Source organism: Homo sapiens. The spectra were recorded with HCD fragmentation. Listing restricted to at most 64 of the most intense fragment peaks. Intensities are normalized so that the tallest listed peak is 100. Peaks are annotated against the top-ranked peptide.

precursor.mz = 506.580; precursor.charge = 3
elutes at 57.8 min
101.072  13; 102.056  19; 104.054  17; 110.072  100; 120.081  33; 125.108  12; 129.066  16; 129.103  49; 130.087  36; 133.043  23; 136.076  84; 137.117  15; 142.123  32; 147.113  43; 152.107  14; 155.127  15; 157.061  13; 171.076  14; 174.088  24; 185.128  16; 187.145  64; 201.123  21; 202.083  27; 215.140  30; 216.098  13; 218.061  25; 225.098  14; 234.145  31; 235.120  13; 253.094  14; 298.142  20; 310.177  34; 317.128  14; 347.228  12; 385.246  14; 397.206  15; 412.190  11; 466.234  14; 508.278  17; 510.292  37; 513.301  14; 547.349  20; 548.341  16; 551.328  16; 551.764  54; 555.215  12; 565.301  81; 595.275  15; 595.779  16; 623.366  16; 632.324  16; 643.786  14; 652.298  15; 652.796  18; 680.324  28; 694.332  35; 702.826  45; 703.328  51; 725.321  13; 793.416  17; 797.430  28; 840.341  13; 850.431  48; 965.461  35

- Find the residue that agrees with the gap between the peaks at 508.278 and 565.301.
  Spacing 57.023 -> glycine (G), residue mass 57.021.

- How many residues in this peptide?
  A total of 14 residues.

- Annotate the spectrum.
  147.113 y1, 310.177 y2, 508.278 y4, 565.301 y5, 680.324 y6, 793.416 y7, 397.206 y7++, 850.431 y8, 965.461 y9, 551.764 y10++, 595.275 y11++, 652.298 y12++, 702.826 y13++, 215.140 b2, 725.321 b7, 129.103 y1-H2O, 130.087 y1-NH3, 643.786 y12-NH3++, 595.779 b12-H2O++, 187.145 a2, 174.088 int(NS-CO), 202.083 int(NS), 216.098 int(TN), 225.098 int(SH), 253.094 int(HD), 110.072 Imm-H, 136.076 Imm-Y, 652.796 y12++ iso1, 703.328 y13++ iso1

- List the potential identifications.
  * LTNSHDGLDGPTYK	high, 99%

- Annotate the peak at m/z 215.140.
  The peak at m/z 215.140 is assigned to b2, which represents the first 2 residues (LT), charge 1+.

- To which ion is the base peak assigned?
  Ion: Imm-H. m/z: 110.072. Corresponds to the immonium ion of histidine.